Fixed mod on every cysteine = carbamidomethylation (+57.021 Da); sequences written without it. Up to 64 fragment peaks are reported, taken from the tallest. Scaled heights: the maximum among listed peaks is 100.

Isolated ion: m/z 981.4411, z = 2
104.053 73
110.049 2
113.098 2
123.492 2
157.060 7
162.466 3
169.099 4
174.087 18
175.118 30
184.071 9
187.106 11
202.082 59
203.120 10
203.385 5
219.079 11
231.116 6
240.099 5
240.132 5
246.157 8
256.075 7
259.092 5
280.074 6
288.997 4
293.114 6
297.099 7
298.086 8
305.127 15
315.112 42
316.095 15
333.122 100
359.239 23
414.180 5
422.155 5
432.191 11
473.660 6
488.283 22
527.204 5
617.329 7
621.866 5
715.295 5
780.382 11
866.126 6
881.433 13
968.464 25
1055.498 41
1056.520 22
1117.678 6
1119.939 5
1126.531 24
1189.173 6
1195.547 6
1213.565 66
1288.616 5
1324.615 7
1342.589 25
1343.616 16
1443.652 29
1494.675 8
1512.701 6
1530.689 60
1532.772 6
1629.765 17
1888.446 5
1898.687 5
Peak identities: immonium M at 104.053; a2 at 174.087; y1 at 175.118; b2-H2O at 184.071; internal VS at 187.106; b2 at 202.082; internal MV-CO at 203.120; internal SM at 219.079; internal MV at 231.116; y2 at 246.157; internal EE at 259.092; internal YE at 293.114; a3 at 305.127; b3-H2O at 315.112; b3-NH3 at 316.095; b3 at 333.122; y3 at 359.239; b4-H2O at 414.180; internal YEE at 422.155; b4 at 432.191; y4 at 488.283; y5 at 617.329; y6 at 780.382; y7 at 881.433; y8 at 968.464; y9 at 1055.498; y10 at 1126.531; y11-H2O at 1195.547; y11 at 1213.565; y13 at 1443.652; y14 at 1530.689; y15 at 1629.765
Top candidate: NSMVSTESASSTYEELAR, 99%
PTMs: none
Chemical formula: C79H128N22O34S
Calculated monoisotopic mass: 1960.8684 Da
Cleavages seen: 15 of 17
Neutral mass: 1960.868 Da

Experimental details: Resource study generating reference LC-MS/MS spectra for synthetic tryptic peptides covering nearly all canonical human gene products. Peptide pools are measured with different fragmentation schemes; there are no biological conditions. Sample conditions: run type: standard. MS2 fragmentation method: HCD. Sample: chemically synthesised peptides.